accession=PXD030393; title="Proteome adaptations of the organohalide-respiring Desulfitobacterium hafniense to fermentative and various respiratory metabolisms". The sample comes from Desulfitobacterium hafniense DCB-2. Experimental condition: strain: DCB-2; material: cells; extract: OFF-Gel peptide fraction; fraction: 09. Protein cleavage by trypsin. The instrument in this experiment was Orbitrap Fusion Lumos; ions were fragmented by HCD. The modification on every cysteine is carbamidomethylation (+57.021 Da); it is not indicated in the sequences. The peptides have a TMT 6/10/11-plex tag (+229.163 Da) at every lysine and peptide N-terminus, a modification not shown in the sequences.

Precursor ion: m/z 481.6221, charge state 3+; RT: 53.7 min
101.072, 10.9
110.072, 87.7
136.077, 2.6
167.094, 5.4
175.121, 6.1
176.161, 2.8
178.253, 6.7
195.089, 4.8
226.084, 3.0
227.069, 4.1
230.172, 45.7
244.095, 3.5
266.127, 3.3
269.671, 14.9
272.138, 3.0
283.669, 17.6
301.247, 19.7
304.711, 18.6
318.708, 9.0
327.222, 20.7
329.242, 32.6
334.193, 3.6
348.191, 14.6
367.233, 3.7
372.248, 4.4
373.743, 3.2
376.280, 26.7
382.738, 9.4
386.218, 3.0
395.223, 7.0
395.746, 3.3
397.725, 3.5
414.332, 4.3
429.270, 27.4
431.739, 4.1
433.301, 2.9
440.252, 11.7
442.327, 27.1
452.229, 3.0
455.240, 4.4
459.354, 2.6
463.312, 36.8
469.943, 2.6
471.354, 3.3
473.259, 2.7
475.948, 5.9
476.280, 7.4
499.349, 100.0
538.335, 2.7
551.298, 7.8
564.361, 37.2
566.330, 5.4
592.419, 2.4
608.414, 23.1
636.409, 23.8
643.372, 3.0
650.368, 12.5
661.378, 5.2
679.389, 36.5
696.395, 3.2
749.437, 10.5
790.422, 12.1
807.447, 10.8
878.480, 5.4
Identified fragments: [(376.280, "y1 +K"), (463.312, "y2 +S"), (564.361, "y3 +T"), (679.389, "y4 +D"), (807.447, "y5 +Q"), (329.242, "b1 +V"), (442.327, "b2 +I"), (499.349, "b3 +G"), (636.409, "b4 +H"), (318.708, "b4²⁺"), (382.738, "b5²⁺ +Q"), (440.252, "b6²⁺ +D"), (661.378, "y4-H2O"), (790.422, "y5-NH3"), (395.223, "y5-H2O²⁺"), (431.739, "b6-NH3²⁺"), (301.247, "a1"), (414.332, "a2"), (471.354, "a3"), (608.414, "a4"), (475.948, "p-NH3³⁺"), (167.094, "GH-CO internal"), (195.089, "GH internal"), (244.095, "QD internal"), (266.127, "HQ internal"), (101.072, "immonium Q"), (110.072, "immonium H"), (230.172, "intact tag"), (476.280, "p-NH3³⁺ isotope")]
Match: VIGHQDTSK
Assignment confidence: 99%
Formula: C57[13C]8H109N15[15N]2O19 | Explained intensity: 72% | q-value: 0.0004 | Measured neutral mass: 1441.844 Da | Peptide ends: one end was not made by the enzyme